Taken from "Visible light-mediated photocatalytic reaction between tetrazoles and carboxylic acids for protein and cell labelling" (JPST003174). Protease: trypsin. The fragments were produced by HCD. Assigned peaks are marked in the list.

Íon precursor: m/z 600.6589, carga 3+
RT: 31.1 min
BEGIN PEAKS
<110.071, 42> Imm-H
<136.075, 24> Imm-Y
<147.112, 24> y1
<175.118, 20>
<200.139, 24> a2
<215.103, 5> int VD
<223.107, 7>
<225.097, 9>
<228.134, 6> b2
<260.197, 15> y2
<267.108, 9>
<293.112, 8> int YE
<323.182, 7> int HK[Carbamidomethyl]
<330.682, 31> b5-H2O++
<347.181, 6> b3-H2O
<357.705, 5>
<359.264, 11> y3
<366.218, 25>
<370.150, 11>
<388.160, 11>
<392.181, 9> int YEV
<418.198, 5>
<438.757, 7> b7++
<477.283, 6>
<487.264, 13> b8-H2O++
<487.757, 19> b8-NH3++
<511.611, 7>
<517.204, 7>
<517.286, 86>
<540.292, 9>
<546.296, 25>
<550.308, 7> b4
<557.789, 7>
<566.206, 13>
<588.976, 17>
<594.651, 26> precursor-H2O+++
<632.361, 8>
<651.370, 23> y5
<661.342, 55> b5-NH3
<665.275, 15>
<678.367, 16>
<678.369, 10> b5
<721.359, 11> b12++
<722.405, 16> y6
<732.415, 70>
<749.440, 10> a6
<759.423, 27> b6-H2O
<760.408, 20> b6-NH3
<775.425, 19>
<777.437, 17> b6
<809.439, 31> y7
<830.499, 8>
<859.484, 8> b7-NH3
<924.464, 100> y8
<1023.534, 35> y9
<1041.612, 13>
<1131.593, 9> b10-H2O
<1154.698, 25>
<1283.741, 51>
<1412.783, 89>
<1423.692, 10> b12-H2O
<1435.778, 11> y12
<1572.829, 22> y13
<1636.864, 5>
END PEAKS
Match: QVHK[Carbamidomethyl]QVVDSAYEVIK, more likely than not; else QVH[Carbamidomethyl]KQVVDSAYEVIK, less likely
Precursor neutral mass: 1798.955 Da